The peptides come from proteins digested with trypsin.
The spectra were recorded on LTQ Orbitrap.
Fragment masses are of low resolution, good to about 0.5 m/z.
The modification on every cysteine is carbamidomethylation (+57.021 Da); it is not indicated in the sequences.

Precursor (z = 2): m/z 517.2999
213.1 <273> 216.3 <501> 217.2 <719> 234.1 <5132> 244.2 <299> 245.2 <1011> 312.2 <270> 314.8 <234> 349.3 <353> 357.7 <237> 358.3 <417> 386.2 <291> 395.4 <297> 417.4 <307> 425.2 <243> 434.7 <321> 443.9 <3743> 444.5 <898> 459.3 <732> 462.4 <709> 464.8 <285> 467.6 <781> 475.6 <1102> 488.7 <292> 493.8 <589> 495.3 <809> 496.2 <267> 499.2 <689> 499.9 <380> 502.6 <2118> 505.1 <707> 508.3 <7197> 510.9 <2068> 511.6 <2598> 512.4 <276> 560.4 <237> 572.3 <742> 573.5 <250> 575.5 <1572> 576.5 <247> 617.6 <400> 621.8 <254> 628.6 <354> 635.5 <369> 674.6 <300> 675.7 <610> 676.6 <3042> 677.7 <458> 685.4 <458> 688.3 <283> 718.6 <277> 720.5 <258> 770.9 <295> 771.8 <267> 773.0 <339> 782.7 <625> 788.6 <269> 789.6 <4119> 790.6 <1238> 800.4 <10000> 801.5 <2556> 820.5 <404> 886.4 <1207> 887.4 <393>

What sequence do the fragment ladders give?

For precursor m/z 517.2999 and charge 2+: neutral mass 1032.585 Da.

y ladder, starting at 19.018 for water plus a proton, read from the C-terminus:
y2 234.1: +215.1 = maybe K/Q + S, or N + T; order not shown
y3 349.3: +115.2 = D
y4 462.4: +113.1 = L/I
y5 575.5: +113.1 = L/I
y6 676.6: +101.1 = T
y7 789.6: +113.0 = L/I
y8 886.4: +96.8 = P
From the end of the y ladder to the whole peptide (MH+): 147.2 = F

The b-ion series, read from the N-terminus, with a start of 1.007 (one proton):
b2 245.2: +244.2 = maybe D + E, or F + P, or L/I + M, or M(+15.99) + P; order not shown
b3 358.3: +113.1 = L/I
b4 459.3: +101.0 = T
b5 572.3: +113.0 = L/I
b6 685.4: +113.1 = L/I
b7 800.4: +115.0 = D
Gap between the last b ion and the whole peptide (MH+, less water): 215.2 = maybe K/Q + S, or N + T; order not shown

Result: FPLTLLD[215.1 Da], incomplete where a mass is shown. L stands for leucine or isoleucine, which have the same mass.

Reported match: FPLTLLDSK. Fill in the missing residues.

SK weighs 215.127, for the gap of 215.1.
The whole peptide comes to 1032.586 Da, against 1032.585 measured.

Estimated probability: 99%
Fragment assignments:
y2 234.1
y3 349.3
y4 462.4
y5 575.5
y6 676.6
y7 789.6
y8 886.4
y8++ 443.9
b2 245.2
b3 358.3
b4 459.3
b5 572.3
b6 685.4
b7 800.4
p-H2O++ 508.3
b5 13C 573.5
y5 13C 576.5
y6 13C 677.7
y7 13C 790.6
b7 13C 801.5